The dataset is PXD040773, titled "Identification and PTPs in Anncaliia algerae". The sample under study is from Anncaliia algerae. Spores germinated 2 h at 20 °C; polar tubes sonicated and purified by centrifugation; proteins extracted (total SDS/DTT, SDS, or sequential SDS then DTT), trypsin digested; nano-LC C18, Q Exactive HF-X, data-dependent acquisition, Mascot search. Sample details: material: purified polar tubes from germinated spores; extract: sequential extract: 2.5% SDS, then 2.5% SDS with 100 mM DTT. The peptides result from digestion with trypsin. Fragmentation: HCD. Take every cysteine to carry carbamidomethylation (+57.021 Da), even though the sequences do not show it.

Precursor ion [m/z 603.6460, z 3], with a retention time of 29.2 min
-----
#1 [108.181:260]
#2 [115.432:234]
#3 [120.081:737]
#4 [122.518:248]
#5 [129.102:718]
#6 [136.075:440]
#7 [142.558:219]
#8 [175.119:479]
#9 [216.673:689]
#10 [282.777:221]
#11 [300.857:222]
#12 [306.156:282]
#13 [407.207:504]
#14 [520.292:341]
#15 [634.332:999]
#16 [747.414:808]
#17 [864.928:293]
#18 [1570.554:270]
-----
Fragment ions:
175.12  y1 +R
306.16  y2 +M
407.21  y3 +T
520.29  y4 +L
634.33  y5 +N
747.41  y6 +L
136.08  imm. Y
Candidate: IKEENYDGILNLTMR (prob. 90%)
PTMs: none
Elemental formula: C78H129N21O26S
Precursor error: +1.3 ppm
Matched intensity: 48%
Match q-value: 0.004
Source protein: Diphosphomevalonate decarboxylase (H312_00565, A0A059F4T3)
Residues: 217-231
Organism: Anncaliia algerae
Neutral mass: 1807.916 Da
Termini: one end was not made by the enzyme
Order taken from the database: I1-I9